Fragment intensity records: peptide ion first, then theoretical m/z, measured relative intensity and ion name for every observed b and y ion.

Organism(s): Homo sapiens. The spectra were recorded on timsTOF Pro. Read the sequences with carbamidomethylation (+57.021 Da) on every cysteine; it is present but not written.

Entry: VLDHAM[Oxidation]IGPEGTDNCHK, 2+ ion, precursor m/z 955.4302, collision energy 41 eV
284.172 83 y2
444.202 85 y3
465.246 100 b4
536.283 34 b5
558.245 89 y4
796.402 52 b7
831.341 15 y7
853.424 75 b8
1079.519 59 b10
1114.458 15 y10
1374.578 65 y12

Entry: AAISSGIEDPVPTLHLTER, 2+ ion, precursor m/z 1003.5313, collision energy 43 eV
304.162 68 y2
343.198 99 b4
405.209 43 y3
430.230 56 b5
487.251 46 b6
518.293 80 y4
600.335 100 b7
655.352 51 y5
729.378 52 b8
768.436 43 y6
844.405 67 b9
869.484 11 y7
941.457 48 b10
966.537 69 y8
1040.526 29 b11
1065.605 23 y9
1162.658 90 y10
1277.685 76 y11
1406.727 66 y12
1576.833 48 y14

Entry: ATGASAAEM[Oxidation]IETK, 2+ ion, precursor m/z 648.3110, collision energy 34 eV
377.203 61 y3
388.183 80 b5
490.287 64 y4
637.323 11 y5
659.299 13 b8
766.365 100 y6
837.402 57 y7
908.439 13 y8
995.471 86 y9
1066.509 38 y10
1123.530 38 y11
1149.509 13 b12

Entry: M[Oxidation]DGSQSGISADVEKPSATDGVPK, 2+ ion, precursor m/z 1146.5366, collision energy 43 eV
244.166 50 y2
400.255 59 y4
407.123 41 b4
535.182 14 b5
792.319 45 b8
879.351 100 b9
1293.526 19 b13
1421.621 18 b14
1500.754 12 y15

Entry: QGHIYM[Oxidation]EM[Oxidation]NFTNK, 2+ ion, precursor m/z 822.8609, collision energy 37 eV
261.156 53 y2
323.146 74 b3
362.203 91 y3
436.230 100 b4
599.294 84 b5
623.315 79 y5
746.329 31 b6
770.350 74 y6
899.393 56 y7
1046.428 74 y8
1209.491 60 y9